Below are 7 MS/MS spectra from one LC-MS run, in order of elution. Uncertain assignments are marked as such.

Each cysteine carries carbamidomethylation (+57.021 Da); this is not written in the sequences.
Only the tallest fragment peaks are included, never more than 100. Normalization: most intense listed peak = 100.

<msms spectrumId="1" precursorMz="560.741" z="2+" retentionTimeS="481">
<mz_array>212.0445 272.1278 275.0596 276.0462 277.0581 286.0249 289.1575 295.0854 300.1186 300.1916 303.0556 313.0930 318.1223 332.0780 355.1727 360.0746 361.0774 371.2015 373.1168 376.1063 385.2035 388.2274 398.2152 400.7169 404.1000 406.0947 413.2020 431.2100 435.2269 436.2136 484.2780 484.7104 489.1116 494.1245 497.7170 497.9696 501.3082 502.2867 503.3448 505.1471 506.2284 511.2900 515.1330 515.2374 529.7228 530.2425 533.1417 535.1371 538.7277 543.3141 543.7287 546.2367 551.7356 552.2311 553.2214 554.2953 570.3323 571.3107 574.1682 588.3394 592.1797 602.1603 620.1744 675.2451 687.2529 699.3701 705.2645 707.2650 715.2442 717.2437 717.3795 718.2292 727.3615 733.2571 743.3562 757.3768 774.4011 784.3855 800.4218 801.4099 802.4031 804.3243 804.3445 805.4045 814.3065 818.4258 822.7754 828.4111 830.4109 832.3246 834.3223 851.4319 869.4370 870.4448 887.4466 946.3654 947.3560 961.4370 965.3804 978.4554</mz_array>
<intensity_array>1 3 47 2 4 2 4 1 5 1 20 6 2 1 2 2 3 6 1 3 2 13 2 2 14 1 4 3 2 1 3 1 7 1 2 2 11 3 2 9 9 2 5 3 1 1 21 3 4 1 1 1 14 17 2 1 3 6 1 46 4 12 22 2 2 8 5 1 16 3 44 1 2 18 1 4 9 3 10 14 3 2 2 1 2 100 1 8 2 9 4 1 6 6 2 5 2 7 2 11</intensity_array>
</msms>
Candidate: CCT(-18.01)ESLVNR
P(correct): 90%
Lower-ranked matches: none in contention
Theoretical neutral mass: 1119.4801 Da
Labelled peaks:
mz,ion
588.3394,y5
717.3795,y6
620.1744,b5
533.1417,b4
303.0556,b2-H2O
733.2571,b6
552.2311,precursor-NH3^2
715.2442,b6-H2O
404.1000,b3
551.7356,precursor-H2O^2
388.2274,y3
602.1603,b5-H2O
501.3082,y4
800.4218,y7
505.1471,a4
832.3246,b7
699.3701,y6-H2O
371.2015,y3-NH3
571.3107,y5-NH3
705.2645,a6
515.1330,b4-H2O
946.3654,b8
289.1575,y2
592.1797,a5
413.2020,int. T(-18.01)ESL
376.1063,a3
484.2780,y4-NH3
570.3323,y5-H2O
400.7169,y7^2
804.3243,a7
814.3065,b7-H2O
373.1168,int. CT(-18.01)E

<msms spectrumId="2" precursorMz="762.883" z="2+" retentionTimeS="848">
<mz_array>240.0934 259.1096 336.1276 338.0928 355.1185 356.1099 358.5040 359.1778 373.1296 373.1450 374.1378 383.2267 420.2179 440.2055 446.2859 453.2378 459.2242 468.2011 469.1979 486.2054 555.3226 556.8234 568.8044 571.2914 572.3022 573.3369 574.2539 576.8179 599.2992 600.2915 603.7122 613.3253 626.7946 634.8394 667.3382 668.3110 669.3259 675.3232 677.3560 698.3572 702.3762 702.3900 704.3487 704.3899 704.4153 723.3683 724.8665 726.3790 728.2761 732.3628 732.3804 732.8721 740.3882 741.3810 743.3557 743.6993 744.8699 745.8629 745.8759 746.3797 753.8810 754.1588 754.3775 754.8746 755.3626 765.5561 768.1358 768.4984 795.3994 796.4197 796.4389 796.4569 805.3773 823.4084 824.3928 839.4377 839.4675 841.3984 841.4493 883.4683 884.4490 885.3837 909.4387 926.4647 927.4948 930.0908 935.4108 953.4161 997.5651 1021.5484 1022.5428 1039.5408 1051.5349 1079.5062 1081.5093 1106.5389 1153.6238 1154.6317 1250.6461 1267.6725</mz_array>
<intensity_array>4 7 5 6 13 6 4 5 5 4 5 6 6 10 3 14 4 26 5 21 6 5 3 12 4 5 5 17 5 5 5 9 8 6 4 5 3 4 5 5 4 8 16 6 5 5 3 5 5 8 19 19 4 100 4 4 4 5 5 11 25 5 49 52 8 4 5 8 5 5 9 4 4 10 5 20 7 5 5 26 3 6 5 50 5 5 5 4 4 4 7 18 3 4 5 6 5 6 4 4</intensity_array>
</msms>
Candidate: EQDLLSHEQK(+43.01)VR
P(correct): 85%
Lower-ranked matches: something unlisted (15%)
Theoretical neutral mass: 1523.7692 Da
Labelled peaks:
mz,ion
754.8746,precursor-NH3^2 isotope
926.4647,y7
754.3775,precursor-NH3^2
468.2011,b4-H2O
753.8810,precursor-H2O^2
486.2054,b4
839.4377,y6
1039.5408,y8
576.8179,y9^2
355.1185,b3-H2O
702.3900,y5
1022.5428,y8-NH3
356.1099,b3-NH3
420.2179,y6^2
599.2992,b5
573.3369,y4
698.3572,y11^2
373.1296,b3
469.1979,b4-NH3
935.4108,b8-NH3
668.3110,b6-H2O
909.4387,y7-NH3
1021.5484,y8-H2O
240.0934,b2-H2O
1267.6725,y10
805.3773,b7-H2O
1250.6461,y10-NH3

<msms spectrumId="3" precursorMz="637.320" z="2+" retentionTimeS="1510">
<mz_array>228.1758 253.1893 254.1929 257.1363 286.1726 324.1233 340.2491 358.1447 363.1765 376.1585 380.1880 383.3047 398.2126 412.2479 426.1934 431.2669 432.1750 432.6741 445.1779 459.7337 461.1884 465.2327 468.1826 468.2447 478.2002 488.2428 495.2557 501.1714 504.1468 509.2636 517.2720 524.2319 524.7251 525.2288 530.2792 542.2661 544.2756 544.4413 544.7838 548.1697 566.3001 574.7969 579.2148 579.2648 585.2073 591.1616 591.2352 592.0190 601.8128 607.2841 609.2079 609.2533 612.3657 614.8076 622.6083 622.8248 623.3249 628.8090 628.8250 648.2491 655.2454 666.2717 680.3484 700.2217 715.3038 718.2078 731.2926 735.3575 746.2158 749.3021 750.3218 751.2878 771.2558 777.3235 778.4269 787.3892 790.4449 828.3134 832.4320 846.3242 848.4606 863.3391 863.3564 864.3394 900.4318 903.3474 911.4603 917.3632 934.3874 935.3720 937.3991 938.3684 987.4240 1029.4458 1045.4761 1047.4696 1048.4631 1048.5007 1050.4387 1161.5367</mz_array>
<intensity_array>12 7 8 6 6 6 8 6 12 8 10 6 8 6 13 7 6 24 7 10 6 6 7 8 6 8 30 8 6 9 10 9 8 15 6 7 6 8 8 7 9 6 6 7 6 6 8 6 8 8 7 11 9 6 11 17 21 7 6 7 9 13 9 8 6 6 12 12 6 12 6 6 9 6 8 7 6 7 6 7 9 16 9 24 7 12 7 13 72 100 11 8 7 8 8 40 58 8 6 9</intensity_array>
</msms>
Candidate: ILIANT(-18.01)GMDTDK
P(correct): 85%
Lower-ranked matches: something unlisted (15%)
Theoretical neutral mass: 1272.6384 Da
Labelled peaks:
mz,ion
934.3874,y9
1047.4696,y10
666.2717,y6
917.3632,y9-NH3
749.3021,y7
731.2926,y7-H2O
609.2533,y5
524.2319,y10^2
863.3564,y8
591.2352,y5-H2O
1029.4458,y10-H2O
778.4269,b8-H2O
628.8090,precursor-NH3^2
911.4603,b9
648.2491,y6-H2O
846.3242,y8-NH3
432.1750,y8^2
461.1884,y4-NH3

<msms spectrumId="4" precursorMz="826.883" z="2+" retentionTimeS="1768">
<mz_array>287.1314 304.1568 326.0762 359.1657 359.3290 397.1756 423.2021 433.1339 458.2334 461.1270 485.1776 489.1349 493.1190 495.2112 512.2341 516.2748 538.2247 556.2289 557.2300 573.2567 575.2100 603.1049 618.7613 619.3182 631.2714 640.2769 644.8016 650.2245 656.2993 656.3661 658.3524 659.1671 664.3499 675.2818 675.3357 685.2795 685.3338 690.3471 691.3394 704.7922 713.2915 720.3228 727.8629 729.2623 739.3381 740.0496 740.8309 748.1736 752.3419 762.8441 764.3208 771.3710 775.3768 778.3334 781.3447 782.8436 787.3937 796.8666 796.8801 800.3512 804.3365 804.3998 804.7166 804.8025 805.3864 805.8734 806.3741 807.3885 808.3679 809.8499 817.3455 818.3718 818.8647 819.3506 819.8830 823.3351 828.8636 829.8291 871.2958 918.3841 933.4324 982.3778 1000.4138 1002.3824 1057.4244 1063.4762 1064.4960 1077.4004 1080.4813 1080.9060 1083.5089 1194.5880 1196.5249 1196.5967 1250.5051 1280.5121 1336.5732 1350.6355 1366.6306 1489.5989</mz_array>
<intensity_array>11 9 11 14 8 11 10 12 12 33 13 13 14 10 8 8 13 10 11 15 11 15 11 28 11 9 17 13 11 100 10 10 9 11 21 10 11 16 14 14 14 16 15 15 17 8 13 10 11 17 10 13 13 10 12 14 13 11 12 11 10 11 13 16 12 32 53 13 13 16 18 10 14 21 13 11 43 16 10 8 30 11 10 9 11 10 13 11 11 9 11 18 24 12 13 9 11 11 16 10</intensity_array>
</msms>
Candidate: ASQK(+43.01)DFENAMNQVK
P(correct): 90%
Lower-ranked matches: none in contention
Theoretical neutral mass: 1651.7624 Da
Labelled peaks:
mz,ion
933.4324,y8
619.3182,y5
739.3381,y12-NH3^2
690.3471,y6
1366.6306,y11
720.3228,b6
573.2567,b5
782.8436,y13-NH3^2
458.2334,b4
287.1314,b3
631.2714,b11-H2O^2
804.3998,y7
556.2289,b5-NH3
818.3718,precursor-NH3^2
1063.4762,y9-NH3
1489.5989,b13-NH3
640.2769,b11^2

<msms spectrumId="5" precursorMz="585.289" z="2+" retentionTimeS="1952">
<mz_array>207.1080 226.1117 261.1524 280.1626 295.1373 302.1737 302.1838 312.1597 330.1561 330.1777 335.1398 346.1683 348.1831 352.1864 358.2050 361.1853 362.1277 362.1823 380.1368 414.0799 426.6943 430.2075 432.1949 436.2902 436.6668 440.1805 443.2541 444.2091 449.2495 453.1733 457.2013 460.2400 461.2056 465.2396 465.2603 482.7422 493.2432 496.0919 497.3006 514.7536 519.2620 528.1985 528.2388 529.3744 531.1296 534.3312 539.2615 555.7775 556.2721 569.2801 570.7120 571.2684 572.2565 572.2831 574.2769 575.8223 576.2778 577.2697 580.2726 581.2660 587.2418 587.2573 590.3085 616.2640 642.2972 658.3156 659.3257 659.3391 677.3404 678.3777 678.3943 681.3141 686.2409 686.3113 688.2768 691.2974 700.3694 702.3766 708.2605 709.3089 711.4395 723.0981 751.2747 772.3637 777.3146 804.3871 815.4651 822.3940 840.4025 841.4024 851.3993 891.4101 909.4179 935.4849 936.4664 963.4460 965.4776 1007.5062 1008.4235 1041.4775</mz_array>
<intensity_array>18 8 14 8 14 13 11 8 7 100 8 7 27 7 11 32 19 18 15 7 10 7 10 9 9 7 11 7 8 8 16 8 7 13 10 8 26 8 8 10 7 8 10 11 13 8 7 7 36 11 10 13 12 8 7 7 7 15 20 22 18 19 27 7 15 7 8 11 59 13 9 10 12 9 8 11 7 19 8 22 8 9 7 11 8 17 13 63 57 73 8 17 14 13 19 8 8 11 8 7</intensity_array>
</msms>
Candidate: S(-18.01)FLYSELSNK
P(correct): 75%
Lower-ranked matches: something unlisted (25%)
Labelled peaks:
mz,ion
330.1777,b3
822.3940,b7
677.3404,y6
840.4025,y7
590.3085,y5
348.1831,y3
493.2432,b4
709.3089,b6
580.2726,b5
936.4664,y8-NH3
891.4101,b8-H2O
804.3871,b7-H2O
261.1524,y2
909.4179,b8
935.4849,y8-H2O
691.2974,b6-H2O
302.1838,a3
443.2541,y4-H2O
681.3141,a6
659.3257,y6-H2O
576.2778,precursor-H2O^2

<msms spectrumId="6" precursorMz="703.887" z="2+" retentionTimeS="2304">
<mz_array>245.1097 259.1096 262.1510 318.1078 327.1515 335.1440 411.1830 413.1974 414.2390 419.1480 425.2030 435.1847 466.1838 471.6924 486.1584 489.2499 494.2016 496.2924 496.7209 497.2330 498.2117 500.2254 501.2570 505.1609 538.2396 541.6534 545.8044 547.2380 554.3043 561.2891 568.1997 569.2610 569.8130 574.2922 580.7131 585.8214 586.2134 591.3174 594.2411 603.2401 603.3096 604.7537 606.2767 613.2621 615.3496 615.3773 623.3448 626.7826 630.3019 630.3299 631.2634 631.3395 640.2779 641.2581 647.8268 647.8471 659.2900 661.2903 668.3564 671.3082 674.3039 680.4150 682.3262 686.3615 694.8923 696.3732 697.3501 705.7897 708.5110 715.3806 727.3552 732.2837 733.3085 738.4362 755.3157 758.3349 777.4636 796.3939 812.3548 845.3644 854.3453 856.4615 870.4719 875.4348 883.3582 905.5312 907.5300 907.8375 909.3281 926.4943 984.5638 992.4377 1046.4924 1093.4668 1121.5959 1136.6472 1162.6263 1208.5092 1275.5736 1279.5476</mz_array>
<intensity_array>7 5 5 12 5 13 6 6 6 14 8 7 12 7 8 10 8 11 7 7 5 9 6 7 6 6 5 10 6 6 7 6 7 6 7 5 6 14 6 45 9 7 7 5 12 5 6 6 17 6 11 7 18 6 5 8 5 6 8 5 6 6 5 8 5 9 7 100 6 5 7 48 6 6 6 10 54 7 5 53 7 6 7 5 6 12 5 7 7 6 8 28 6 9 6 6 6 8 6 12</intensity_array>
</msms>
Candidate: IATSEQPIAALHR
P(correct): 60%
Lower-ranked matches: something unlisted (40%)
Labelled peaks:
mz,ion
777.4636,y7
630.3019,b6
905.5312,y8
496.2924,y4
603.3096,y11-NH3^2
727.3552,b7
1121.5959,y10
680.4150,y6

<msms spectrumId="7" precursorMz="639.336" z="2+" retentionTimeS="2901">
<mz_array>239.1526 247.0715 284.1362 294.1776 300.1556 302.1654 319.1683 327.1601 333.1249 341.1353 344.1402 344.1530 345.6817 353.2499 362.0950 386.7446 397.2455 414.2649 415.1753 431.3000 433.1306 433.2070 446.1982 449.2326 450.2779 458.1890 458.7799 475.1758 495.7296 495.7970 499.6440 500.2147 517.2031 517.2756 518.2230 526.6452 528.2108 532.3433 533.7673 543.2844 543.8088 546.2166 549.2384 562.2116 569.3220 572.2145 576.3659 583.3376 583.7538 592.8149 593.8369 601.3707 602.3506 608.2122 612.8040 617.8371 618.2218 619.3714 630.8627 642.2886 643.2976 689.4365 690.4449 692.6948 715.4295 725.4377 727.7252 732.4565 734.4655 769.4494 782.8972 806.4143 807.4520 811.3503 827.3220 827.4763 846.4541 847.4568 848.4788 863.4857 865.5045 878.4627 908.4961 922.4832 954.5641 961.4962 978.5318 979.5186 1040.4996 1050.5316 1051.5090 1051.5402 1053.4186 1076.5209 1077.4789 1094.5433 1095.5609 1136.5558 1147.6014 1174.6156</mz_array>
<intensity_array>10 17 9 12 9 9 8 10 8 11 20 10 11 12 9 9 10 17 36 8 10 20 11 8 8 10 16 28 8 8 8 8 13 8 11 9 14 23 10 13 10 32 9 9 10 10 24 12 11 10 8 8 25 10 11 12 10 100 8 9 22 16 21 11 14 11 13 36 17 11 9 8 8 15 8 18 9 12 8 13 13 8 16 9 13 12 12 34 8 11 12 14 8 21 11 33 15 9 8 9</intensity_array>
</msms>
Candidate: ALDDMISTLK(+43.01)K
P(correct): 70%
Lower-ranked matches: ALDDMISTLKK(+43.01) (15%)
Too few site-determining ions to place the modification firmly.
Labelled peaks, assuming the first:
mz,ion
619.3714,y5
415.1753,b4
732.4565,y6
546.2166,b5
602.3506,y5-NH3
532.3433,y4
1076.5209,y9-NH3
433.2070,int. MIST
344.1402,int. LDD
414.2649,y3-NH3
715.4295,y6-NH3
528.2108,b5-H2O
863.4857,y7
961.4962,y8-NH3
978.5318,y8
518.2230,a5
846.4541,y7-NH3
300.1556,b3
431.3000,y3
601.3707,y5-H2O

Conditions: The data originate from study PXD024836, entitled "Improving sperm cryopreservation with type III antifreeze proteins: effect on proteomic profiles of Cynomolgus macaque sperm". Sample details: organism: Macaca fascicularis; material: sperm. Proteolysis was carried out with trypsin. Acquisition was done on timsTOF Pro.